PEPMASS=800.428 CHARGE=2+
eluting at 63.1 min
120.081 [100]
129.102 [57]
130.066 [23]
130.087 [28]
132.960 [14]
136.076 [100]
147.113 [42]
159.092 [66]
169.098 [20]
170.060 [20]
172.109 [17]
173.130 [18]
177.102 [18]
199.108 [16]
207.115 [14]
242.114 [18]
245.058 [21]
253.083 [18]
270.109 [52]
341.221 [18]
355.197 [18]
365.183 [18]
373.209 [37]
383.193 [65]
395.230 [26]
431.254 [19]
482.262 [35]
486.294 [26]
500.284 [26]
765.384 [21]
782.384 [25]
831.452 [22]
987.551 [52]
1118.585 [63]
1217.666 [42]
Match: D[Carbamidomethyl]PIVMGVTVEAGQVK [45%]; or [Carbamidomethyl]-DPIVMGVTVEAGQVK [25%]
Neutral mass: 1598.841 Da
Interpreted peaks under the best match: b3 at 383.19; y11 at 1118.59; y1-H2O at 129.10; y10 at 987.55; b2 at 270.11; y1 at 147.11; y12 at 1217.67; b4 at 482.26; y1-NH3 at 130.09; y8 at 831.45; y4 at 431.25; a3 at 355.20; a2 at 242.11; b3-H2O at 365.18

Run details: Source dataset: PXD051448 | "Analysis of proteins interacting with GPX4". The specimen is from Homo sapiens. Sample details: strain: HEK293T; material: cell lysate; genotype: overexpression of Flag-GPX4; extract: anti-Flag immunoprecipitation. The sample was digested using trypsin. The fragmentation method was HCD, and the measurements were made on LTQ Orbitrap.